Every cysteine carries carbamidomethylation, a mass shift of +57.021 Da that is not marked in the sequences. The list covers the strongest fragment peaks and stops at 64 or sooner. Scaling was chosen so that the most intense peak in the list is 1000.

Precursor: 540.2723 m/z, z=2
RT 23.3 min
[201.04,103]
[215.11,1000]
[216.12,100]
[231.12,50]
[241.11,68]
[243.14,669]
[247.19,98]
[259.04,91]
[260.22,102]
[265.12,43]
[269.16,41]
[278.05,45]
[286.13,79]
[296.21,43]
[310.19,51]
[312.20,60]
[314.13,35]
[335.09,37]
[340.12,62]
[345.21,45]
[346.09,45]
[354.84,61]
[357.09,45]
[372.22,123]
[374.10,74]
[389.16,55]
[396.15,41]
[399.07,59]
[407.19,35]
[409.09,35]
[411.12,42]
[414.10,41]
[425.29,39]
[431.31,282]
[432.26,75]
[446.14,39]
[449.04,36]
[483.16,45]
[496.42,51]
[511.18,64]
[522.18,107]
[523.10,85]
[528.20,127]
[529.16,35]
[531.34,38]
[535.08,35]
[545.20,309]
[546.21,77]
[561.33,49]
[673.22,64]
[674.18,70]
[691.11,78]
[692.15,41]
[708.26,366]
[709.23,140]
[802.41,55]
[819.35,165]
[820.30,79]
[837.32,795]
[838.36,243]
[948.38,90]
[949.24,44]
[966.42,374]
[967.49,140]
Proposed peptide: LEEYNGNLK
Match probability: 99%
Mods: none; Calculated monoisotopic mass: 1078.5295 Da; Error: +0.5 ppm; Cleavages seen: 7 of 8; Protein: ATP-dependent protease subunit ClpQ (clpQ, P39070); Protein positions: 71-79; Organism: Bacillus subtilis; Precursor neutral mass: 1078.530 Da; Order not shown by the fragments: L8-K9
Labelled peaks:
mz,ion
260.22,y2
374.10,y3
431.31,y4
545.20,y5
708.26,y6
837.32,y7
966.42,y8
243.14,b2
372.22,b3
535.08,b4
357.09,y3-NH3
528.20,y5-NH3
819.35,y7-H2O
948.38,y8-H2O
802.41,b7-H2O
215.11,a2
432.26,y4 isotope
529.16,y5-NH3 isotope
546.21,y5 isotope
709.23,y6 isotope
838.36,y7 isotope
949.24,y8-H2O isotope
967.49,y8 isotope

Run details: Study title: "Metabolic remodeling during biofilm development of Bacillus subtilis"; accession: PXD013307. The biological source of the sample is Bacillus subtilis subsp. subtilis NCIB 3610 = ATCC 6051 = DSM 10. Sample conditions: strain: NCIB 3610; material: pellicle biofilm cells; time: 28 h. Proteolytic enzyme: trypsin. Fragmentation type: HCD. The fragment scans are low resolution (about ±0.5 m/z).